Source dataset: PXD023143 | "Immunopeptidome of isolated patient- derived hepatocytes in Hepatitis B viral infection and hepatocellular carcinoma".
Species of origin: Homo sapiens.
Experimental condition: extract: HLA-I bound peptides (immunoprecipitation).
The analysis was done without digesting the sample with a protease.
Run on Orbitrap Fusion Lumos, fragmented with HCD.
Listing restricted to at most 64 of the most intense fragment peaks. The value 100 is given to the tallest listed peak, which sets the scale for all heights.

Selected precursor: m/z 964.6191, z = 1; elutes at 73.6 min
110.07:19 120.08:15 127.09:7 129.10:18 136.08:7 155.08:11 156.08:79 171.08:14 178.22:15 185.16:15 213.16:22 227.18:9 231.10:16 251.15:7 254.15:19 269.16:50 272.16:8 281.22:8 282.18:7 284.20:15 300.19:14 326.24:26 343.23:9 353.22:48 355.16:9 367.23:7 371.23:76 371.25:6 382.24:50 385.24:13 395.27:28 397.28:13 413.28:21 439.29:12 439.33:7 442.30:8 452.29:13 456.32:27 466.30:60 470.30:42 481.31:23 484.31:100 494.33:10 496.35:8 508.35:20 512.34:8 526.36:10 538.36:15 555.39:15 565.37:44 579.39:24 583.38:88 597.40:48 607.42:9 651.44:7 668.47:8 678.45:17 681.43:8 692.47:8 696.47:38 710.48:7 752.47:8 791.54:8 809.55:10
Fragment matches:
110.07: imm H
156.08: y1
185.16: a2
213.16: b2
227.18: int(LL)
251.15: y2-H2O
254.15: int(ASL-H2O)
269.16: y2
272.16: int(ASL)
282.18: int(SLV-H2O)
284.20: b3
300.19: int(SLV)
326.24: int(LVL)
343.23: a4
353.22: b4-H2O
371.23: b4
382.24: y3
413.28: int(SLVL)
439.33: int(LVLL)
456.32: a5
466.30: b5-H2O
481.31: y4
484.31: b5
555.39: a6
565.37: b6-H2O
583.38: b6
668.47: a7
678.45: b7-H2O
681.43: y6
696.47: b7
752.47: y7
791.54: b8-H2O
809.55: b8
Best candidate: IVASLVLLH (99%)
Monoisotopic mass: 963.6117 Da; Mass error: +0.1 ppm; Matched intensity: 69%; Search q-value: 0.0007; Measured neutral mass: 963.612 Da